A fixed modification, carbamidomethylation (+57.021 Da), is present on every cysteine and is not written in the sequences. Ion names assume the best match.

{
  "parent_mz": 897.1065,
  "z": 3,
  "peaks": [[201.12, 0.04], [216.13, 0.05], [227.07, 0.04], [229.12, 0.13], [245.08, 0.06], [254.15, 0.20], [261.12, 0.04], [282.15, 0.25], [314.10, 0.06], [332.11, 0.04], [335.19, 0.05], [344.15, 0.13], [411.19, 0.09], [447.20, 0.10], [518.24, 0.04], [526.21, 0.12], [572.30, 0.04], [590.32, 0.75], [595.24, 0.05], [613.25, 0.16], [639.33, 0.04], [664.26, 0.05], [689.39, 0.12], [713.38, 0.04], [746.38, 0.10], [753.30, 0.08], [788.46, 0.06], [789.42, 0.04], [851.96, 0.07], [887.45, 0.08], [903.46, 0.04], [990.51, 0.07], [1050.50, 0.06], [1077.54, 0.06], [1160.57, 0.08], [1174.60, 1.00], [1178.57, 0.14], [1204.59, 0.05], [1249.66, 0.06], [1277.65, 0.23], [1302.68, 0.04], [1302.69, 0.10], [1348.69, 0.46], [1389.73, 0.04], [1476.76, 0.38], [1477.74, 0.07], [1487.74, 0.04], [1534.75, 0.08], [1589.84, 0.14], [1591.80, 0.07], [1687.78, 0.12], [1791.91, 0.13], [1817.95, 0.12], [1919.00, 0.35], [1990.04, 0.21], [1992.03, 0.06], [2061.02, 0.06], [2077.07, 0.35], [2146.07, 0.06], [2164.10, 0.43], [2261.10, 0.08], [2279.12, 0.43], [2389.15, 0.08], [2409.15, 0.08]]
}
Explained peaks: {"y3": 335.19, "y6": 590.32, "y7": 689.39, "y8": 788.46, "y10": 990.51, "y11": 1077.54, "y12": 1174.60, "y13": 1302.69, "y14": 1389.73, "y15": 1476.76, "y16": 1589.84, "y17 2+": 851.96, "y18": 1817.95, "y19": 1919.00, "y20": 1990.04, "y21": 2077.07, "y22": 2164.10, "y23": 2279.12, "y24 2+": 1204.59, "b3": 282.15, "b4": 411.19, "b5": 526.21, "b6": 613.25, "b21 2+": 1050.50, "y6-H2O": 572.30, "y22-H2O": 2146.07, "b6-H2O": 595.24, "b8-H2O": 753.30, "a3": 254.15, "int LS": 201.12, "int SK": 216.13, "int ED-H2O": 227.07, "int VE": 229.12, "int ED": 245.08, "int EDS-H2O": 314.10, "int EDS": 332.11, "int VED": 344.15}
Proposed sequence: [Gln->pyro-Glu]-QAVEDSSATDLLSSKPSSDVVPSASTK - confident
Error: -0.0 ppm; Share of listed intensity explained: 73%; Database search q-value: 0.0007; Source protein: Calpastatin (cast, A0A8M3ALB2); Organism: Danio rerio; Observed mass: 2688.298 Da

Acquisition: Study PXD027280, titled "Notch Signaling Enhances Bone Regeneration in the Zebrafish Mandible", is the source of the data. organism=Danio rerio. Sample conditions: material: regenerating mandible tissue. The proteins underwent trypsin digestion. The mass spectrometer was Q Exactive HF. The peak lists were processed by MaxQuant, which moves fragments of known charge to their 1+ m/z.